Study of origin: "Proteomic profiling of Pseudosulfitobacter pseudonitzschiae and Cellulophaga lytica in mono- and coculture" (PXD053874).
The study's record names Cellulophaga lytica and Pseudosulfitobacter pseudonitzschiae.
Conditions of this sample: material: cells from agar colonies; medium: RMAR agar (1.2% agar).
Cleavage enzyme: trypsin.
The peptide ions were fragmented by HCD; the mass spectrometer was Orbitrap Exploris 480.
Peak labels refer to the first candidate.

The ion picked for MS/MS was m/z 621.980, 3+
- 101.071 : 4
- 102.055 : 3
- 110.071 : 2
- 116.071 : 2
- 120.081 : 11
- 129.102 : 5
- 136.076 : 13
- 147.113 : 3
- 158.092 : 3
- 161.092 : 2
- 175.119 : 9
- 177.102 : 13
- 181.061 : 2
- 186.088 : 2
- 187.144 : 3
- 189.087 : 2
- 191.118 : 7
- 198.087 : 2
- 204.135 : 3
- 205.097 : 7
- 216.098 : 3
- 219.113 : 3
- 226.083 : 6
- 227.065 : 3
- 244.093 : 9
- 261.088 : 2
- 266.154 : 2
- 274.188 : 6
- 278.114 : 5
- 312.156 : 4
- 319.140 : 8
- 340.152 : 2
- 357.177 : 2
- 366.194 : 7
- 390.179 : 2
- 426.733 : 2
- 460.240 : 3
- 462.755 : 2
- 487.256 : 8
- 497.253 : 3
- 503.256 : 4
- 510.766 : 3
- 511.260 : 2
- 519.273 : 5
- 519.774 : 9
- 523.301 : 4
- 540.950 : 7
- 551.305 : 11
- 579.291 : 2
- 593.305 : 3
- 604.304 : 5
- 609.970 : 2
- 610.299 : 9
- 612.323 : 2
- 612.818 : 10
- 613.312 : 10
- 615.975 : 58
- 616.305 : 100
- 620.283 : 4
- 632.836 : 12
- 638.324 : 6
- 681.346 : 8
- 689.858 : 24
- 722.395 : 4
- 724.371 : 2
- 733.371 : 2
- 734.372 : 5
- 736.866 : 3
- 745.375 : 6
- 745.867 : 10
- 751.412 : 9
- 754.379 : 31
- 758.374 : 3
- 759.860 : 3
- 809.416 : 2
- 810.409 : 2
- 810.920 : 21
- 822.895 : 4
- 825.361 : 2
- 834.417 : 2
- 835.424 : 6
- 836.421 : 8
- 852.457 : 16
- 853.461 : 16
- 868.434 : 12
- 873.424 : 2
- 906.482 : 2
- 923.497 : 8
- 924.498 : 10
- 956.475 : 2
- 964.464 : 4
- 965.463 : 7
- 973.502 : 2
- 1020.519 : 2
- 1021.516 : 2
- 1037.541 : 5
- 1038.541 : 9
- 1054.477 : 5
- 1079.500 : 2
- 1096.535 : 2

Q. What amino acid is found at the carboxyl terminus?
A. Residue: arginine (R).

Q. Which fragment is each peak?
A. 175.119 -> y1+ +R, 266.154 -> y4++ +RAE, 366.194 -> y6++ +AE, 973.502 -> y8+ +LE, 487.256 -> y8++, 551.305 -> y9++ +K, 632.836 -> y10++ +Y, 689.858 -> y11++ +N, 754.379 -> y12++ +E, 503.256 -> y12+++, 810.920 -> y13++ +I, 540.950 -> y13+++, 868.434 -> y14++ +D, 579.291 -> y14+++, 244.093 -> b2+ +QD, 357.177 -> b3+ +I, 745.375 -> b12++, 158.092 -> y1-NH3+, 956.475 -> y8-NH3+, 681.346 -> y11-NH3++, 745.867 -> y12-NH3++, 226.083 -> b2-H2O+, 227.065 -> b2-NH3+, 340.152 -> b3-NH3+, 101.071 -> a1+, 216.098 -> a2+, 615.975 -> parent-H2O+++, 616.305 -> parent-NH3+++, 278.114 -> internal-NY, 102.055 -> E immonium, 136.076 -> Y immonium

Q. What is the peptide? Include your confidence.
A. QDIENYKLEAERAER - 0.99
Looks chimeric with: GFNATIDRYGK/2 at m/z 621.32, with 147.113 -> y1+, 204.135 -> y2+, 205.097 -> b2+, 319.140 -> b3+, 390.179 -> b4+, 523.301 -> y4+, 638.324 -> y5+, 751.412 -> y6+, 852.457 -> y7+, 923.497 -> y8+, 1037.541 -> y9+